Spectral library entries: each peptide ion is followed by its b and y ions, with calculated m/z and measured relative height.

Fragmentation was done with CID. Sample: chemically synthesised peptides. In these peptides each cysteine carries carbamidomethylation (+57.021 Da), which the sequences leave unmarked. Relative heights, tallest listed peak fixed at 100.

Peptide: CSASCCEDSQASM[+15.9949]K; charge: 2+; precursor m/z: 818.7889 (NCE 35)
m/z: 248.0699; Int: 6 <b2+>
m/z: 294.1482; Int: 13 <y2+>
m/z: 319.1071; Int: 42 <b3+>
m/z: 381.1802; Int: 67 <y3+>
m/z: 406.1391; Int: 13 <b4+>
m/z: 452.2173; Int: 59 <y4+>
m/z: 536.2077; Int: 1 <y9++>
m/z: 566.1697; Int: 11 <b5+>
m/z: 580.2759; Int: 25 <y5+>
m/z: 616.2230; Int: 16 <y10++>
m/z: 659.7391; Int: 13 <y11++>
m/z: 667.3079; Int: 79 <y6+>
m/z: 695.2576; Int: 43 <y12++>
m/z: 726.2004; Int: 7 <b6+>
m/z: 738.7736; Int: 5 <y13++>
m/z: 782.3349; Int: 66 <y7+>
m/z: 855.2430; Int: 19 <b7+>
m/z: 911.3775; Int: 61 <y8+>
m/z: 970.2700; Int: 62 <b8+>
m/z: 1057.3020; Int: 6 <b9+>
m/z: 1071.4081; Int: 96 <y9+>
m/z: 1185.3606; Int: 26 <b10+>
m/z: 1231.4388; Int: 66 <y10+>
m/z: 1256.3977; Int: 44 <b11+>
m/z: 1318.4708; Int: 100 <y11+>
m/z: 1343.4297; Int: 10 <b12+>
m/z: 1389.5079; Int: 33 <y12+>
m/z: 1490.4651; Int: 11 <b13+>

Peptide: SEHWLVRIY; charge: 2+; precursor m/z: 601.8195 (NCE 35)
m/z: 182.0812; Int: 1 <y1+>
m/z: 217.0819; Int: 1 <b2+>
m/z: 295.1652; Int: 5 <y2+>
m/z: 332.2130; Int: 1 <y5++>
m/z: 354.1408; Int: 21 <b3+>
m/z: 376.6899; Int: 1 <b6++>
m/z: 425.2527; Int: 1 <y6++>
m/z: 451.2664; Int: 30 <y3+>
m/z: 454.7405; Int: 34 <b7++>
m/z: 493.7822; Int: 100 <y7++>
m/z: 511.2825; Int: 36 <b8++>
m/z: 540.2201; Int: 17 <b4+>
m/z: 550.3348; Int: 30 <y4+>
m/z: 558.3035; Int: 2 <y8++>
m/z: 653.3042; Int: 15 <b5+>
m/z: 663.4188; Int: 47 <y5+>
m/z: 752.3726; Int: 16 <b6+>
m/z: 849.4981; Int: 55 <y6+>
m/z: 908.4737; Int: 10 <b7+>
m/z: 986.5571; Int: 4 <y7+>
m/z: 1021.5578; Int: 3 <b8+>
m/z: 1115.5996; Int: 1 <y8+>

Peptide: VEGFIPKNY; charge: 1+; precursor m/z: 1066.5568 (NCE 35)
m/z: 296.1241; Int: 1 <y2+>
m/z: 424.2191; Int: 3 <y3+>
m/z: 433.2082; Int: 2 <b4+>
m/z: 521.2719; Int: 100 <y4+>
m/z: 546.2922; Int: 3 <b5+>
m/z: 634.3559; Int: 6 <y5+>
m/z: 643.3450; Int: 1 <b6+>
m/z: 771.4399; Int: 2 <b7+>
m/z: 781.4243; Int: 1 <y6+>
m/z: 838.4457; Int: 14 <y7+>
m/z: 885.4828; Int: 17 <b8+>
m/z: 967.4883; Int: 1 <y8+>

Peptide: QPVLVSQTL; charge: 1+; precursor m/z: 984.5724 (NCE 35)
m/z: 325.1870; Int: 5 <b3+>
m/z: 361.2082; Int: 3 <y3+>
m/z: 438.2711; Int: 12 <b4+>
m/z: 448.2402; Int: 10 <y4+>
m/z: 537.3395; Int: 70 <b5+>
m/z: 547.3086; Int: 12 <y5+>
m/z: 624.3715; Int: 30 <b6+>
m/z: 660.3926; Int: 48 <y6+>
m/z: 752.4301; Int: 69 <b7+>
m/z: 759.4611; Int: 9 <y7+>
m/z: 853.4778; Int: 100 <b8+>
m/z: 856.5139; Int: 8 <y8+>

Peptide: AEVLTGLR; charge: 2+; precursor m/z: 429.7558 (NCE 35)
m/z: 175.1190; Int: 4 <y1+>
m/z: 201.0870; Int: 100 <b2+>
m/z: 280.1818; Int: 1 <y5++>
m/z: 288.2030; Int: 7 <y2+>
m/z: 300.1554; Int: 24 <b3+>
m/z: 329.7159; Int: 7 <y6++>
m/z: 345.2245; Int: 23 <y3+>
m/z: 394.2372; Int: 3 <y7++>
m/z: 413.2395; Int: 20 <b4+>
m/z: 446.2722; Int: 37 <y4+>
m/z: 514.2871; Int: 14 <b5+>
m/z: 559.3562; Int: 46 <y5+>
m/z: 571.3086; Int: 1 <b6+>
m/z: 658.4246; Int: 69 <y6+>
m/z: 684.3926; Int: 3 <b7+>
m/z: 787.4672; Int: 1 <y7+>

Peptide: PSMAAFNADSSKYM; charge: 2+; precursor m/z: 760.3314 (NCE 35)
m/z: 313.1216; Int: 28 <y2+>
m/z: 316.1326; Int: 10 <b3+>
m/z: 387.1697; Int: 18 <b4+>
m/z: 401.1760; Int: 1 <y7++>
m/z: 441.2166; Int: 16 <y3+>
m/z: 458.1975; Int: 24 <y8++>
m/z: 458.2068; Int: 24 <b5+>
m/z: 528.2487; Int: 14 <y4+>
m/z: 567.2502; Int: 3 <y10++>
m/z: 602.7688; Int: 1 <y11++>
m/z: 604.2742; Int: 8 <b12++>
m/z: 605.2752; Int: 36 <b6+>
m/z: 615.2807; Int: 36 <y5+>
m/z: 668.2890; Int: 18 <y12++>
m/z: 685.8059; Int: 100 <b13++>
m/z: 719.3181; Int: 22 <b7+>
m/z: 730.3076; Int: 33 <y6+>
m/z: 790.3552; Int: 18 <b8+>
m/z: 801.3447; Int: 30 <y7+>
m/z: 905.3822; Int: 43 <b9+>
m/z: 915.3876; Int: 58 <y8+>
m/z: 992.4142; Int: 18 <b10+>
m/z: 1062.4561; Int: 86 <y9+>
m/z: 1079.4463; Int: 21 <b11+>
m/z: 1133.4932; Int: 57 <y10+>
m/z: 1204.5303; Int: 35 <y11+>
m/z: 1207.5413; Int: 90 <b12+>
m/z: 1335.5708; Int: 22 <y12+>
m/z: 1370.6045; Int: 4 <b13+>
m/z: 1422.6028; Int: 12 <y13+>

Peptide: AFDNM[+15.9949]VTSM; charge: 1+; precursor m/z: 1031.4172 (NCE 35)
m/z: 334.1397; Int: 2 <b3+>
m/z: 338.1380; Int: 1 <y3+>
m/z: 437.2065; Int: 2 <y4+>
m/z: 448.1827; Int: 9 <b4+>
m/z: 584.2418; Int: 11 <y5+>
m/z: 595.2181; Int: 59 <b5+>
m/z: 694.2865; Int: 83 <b6+>
m/z: 698.2848; Int: 13 <y6+>
m/z: 795.3342; Int: 100 <b7+>
m/z: 813.3117; Int: 14 <y7+>
m/z: 882.3662; Int: 94 <b8+>
m/z: 960.3801; Int: 7 <y8+>

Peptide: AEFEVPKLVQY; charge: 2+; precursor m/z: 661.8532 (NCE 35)
m/z: 201.0870; Int: 2 <b2+>
m/z: 310.1397; Int: 10 <y2+>
m/z: 348.1554; Int: 7 <b3+>
m/z: 374.2236; Int: 1 <y6++>
m/z: 401.2107; Int: 1 <b7++>
m/z: 409.2082; Int: 2 <y3+>
m/z: 423.7578; Int: 1 <y7++>
m/z: 457.7527; Int: 1 <b8++>
m/z: 477.1980; Int: 13 <b4+>
m/z: 488.2791; Int: 1 <y8++>
m/z: 507.2870; Int: 6 <b9++>
m/z: 522.2922; Int: 4 <y4+>
m/z: 561.8134; Int: 22 <y9++>
m/z: 571.3162; Int: 60 <b10++>
m/z: 576.2664; Int: 54 <b5+>
m/z: 626.3346; Int: 1 <y10++>
m/z: 650.3872; Int: 2 <y5+>
m/z: 673.3192; Int: 1 <b6+>
m/z: 747.4399; Int: 100 <y6+>
m/z: 801.4141; Int: 1 <b7+>
m/z: 846.5084; Int: 15 <y7+>
m/z: 914.4982; Int: 5 <b8+>
m/z: 975.5510; Int: 7 <y8+>
m/z: 1013.5666; Int: 27 <b9+>
m/z: 1122.6194; Int: 6 <y9+>
m/z: 1141.6252; Int: 9 <b10+>

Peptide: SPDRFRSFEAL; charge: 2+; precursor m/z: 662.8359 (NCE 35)
m/z: 203.1390; Int: 2 <y2+>
m/z: 300.1190; Int: 2 <b3+>
m/z: 332.1816; Int: 1 <y3+>
m/z: 380.1985; Int: 5 <b6++>
m/z: 423.7145; Int: 3 <b7++>
m/z: 435.2294; Int: 2 <y7++>
m/z: 479.2500; Int: 1 <y4+>
m/z: 497.2487; Int: 7 <b8++>
m/z: 513.2800; Int: 100 <y8++>
m/z: 561.7700; Int: 67 <b9++>
m/z: 566.2820; Int: 3 <y5+>
m/z: 570.7935; Int: 26 <y9++>
m/z: 597.2885; Int: 25 <b10++>
m/z: 603.2885; Int: 1 <b5+>
m/z: 619.3198; Int: 3 <y10++>
m/z: 722.3832; Int: 3 <y6+>
m/z: 759.3896; Int: 3 <b6+>
m/z: 846.4217; Int: 1 <b7+>
m/z: 869.4516; Int: 11 <y7+>
m/z: 993.4901; Int: 1 <b8+>
m/z: 1025.5527; Int: 1 <y8+>
m/z: 1140.5796; Int: 1 <y9+>
m/z: 1193.5698; Int: 1 <b10+>